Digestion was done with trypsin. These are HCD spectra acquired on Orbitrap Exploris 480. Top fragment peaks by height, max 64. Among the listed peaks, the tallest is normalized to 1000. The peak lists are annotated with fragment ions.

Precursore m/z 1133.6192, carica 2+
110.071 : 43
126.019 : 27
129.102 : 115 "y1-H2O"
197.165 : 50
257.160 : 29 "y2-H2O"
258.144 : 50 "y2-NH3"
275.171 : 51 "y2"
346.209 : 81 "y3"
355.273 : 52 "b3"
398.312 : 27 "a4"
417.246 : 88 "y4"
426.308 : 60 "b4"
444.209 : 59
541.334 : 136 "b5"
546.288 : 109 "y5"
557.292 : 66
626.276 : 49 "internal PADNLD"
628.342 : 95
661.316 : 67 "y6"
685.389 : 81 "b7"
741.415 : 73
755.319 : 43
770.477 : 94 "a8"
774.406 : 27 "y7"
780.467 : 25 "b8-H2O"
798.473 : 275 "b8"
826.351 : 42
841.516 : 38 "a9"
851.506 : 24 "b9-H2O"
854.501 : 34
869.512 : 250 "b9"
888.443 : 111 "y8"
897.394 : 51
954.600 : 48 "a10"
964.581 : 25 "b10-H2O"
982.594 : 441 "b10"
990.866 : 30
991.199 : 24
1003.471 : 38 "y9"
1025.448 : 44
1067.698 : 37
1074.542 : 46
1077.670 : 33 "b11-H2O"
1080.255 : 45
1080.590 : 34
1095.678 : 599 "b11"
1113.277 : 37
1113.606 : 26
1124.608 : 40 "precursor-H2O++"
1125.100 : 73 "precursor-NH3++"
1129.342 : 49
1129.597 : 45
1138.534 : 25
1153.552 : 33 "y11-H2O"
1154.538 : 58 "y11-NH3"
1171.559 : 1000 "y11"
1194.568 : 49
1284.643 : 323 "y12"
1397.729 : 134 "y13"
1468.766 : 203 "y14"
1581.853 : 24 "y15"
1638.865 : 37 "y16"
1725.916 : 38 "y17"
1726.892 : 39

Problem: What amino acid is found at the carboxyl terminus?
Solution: Lysine, written K.

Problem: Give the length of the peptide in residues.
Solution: 22 amino acid residues.

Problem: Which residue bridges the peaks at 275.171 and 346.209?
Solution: Measured gap 71.038 versus residue mass 71.037: a match to alanine (A).

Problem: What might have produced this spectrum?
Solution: KILADSGIAIIPADNLDEAAQK
Posterior probability: 99%
Competing matches: none close

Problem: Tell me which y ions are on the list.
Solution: y2, y3, y4, y5, y6, y7, y8, y9, y11, y12, y13, y14, y15, y16 and y17.